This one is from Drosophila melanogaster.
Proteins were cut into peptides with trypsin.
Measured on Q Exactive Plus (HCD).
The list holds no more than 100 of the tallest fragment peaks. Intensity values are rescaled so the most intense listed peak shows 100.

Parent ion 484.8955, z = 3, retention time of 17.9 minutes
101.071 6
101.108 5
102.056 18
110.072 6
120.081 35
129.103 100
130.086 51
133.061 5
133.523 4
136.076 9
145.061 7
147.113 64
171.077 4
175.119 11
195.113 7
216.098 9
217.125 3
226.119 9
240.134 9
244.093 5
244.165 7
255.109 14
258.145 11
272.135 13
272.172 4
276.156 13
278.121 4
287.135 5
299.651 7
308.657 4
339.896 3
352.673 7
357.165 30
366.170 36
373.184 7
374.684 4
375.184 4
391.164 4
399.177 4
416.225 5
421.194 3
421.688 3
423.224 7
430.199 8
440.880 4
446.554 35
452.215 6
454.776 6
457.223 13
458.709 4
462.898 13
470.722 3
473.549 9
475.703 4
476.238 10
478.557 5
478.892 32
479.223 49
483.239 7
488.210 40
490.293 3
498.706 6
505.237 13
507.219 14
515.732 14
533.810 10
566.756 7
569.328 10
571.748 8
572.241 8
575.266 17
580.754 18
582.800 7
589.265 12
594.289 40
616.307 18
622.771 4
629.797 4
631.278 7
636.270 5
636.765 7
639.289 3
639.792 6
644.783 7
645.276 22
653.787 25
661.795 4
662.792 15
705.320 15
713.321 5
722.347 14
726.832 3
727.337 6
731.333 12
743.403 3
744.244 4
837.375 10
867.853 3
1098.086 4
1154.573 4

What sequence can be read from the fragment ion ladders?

Precursor neutral mass is 1451.665 Da (m/z 484.8955, charge state 3+).

y ions in order from the C-terminus, measured from water plus a proton (19.018):
y1 147.113: +128.095 = K
y2 276.156: +129.043 = E
y3 423.224: +147.068 = F
y5 594.289: +171.065 = perhaps G + N (order unknown)
y6 722.347: +128.058 = Q
y7 837.375: +115.028 = D
Last y ion to MH+: 615.30 = a stretch that the mass alone does not identify

b ions read from the N-terminal end; the starting point is a proton (1.007):
b2 272.135: +271.128 = perhaps D + R (order unknown)
b3 373.184: +101.049 = T
b4 488.210: +115.026 = D
b5 616.307: +128.097 = K
b6 731.333: +115.026 = D

These singly charged ions give only part of the sequence: [gap 271.128]TDKDQ[gap 171.065]FEK.

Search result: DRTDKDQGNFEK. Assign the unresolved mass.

Gap 271.128 -> DR (271.128)
Gap 171.065 -> GN (171.064)
The peptide's calculated mass is 1451.664 Da.

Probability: 99%
Fragment annotation: 101.07 (immonium Q); 101.11 (immonium K); 102.06 (immonium E); 120.08 (immonium F); 129.10 (y1-H2O); 130.09 (y1-NH3); 147.11 (y1); 216.10 (internal-DQ-CO); 244.09 (internal-DQ); 255.11 (b2-NH3); 258.15 (y2-H2O); 272.14 (b2); 276.16 (y2); 299.65 (b5-H2O(2+)); 308.66 (b5(2+)); 352.67 (y6-H2O(2+)); 357.17 (b6-H2O(2+)); 366.17 (b6(2+)); 373.18 (b3); 391.16 (internal-NFE); 421.19 (b7-H2O(2+)); 421.69 (b7-NH3(2+)); 423.22 (y3); 430.20 (b7(2+)); 446.55 (y11(3+)); 458.71 (b8(2+)); 478.89 (precursor-H2O(3+)); 479.22 (precursor-NH3(3+)); 483.24 (y8(2+)); 488.21 (b4); 507.22 (b9-NH3(2+)); 515.73 (b9(2+)); 580.75 (b10-NH3(2+)); 589.27 (b10(2+)); 594.29 (y5); 616.31 (b5); 644.78 (b11-H2O(2+)); 645.28 (b11-NH3(2+)); 653.79 (b11(2+)); 705.32 (y6-NH3); 713.32 (b6-H2O); 722.35 (y6); 731.33 (b6); 837.38 (y7)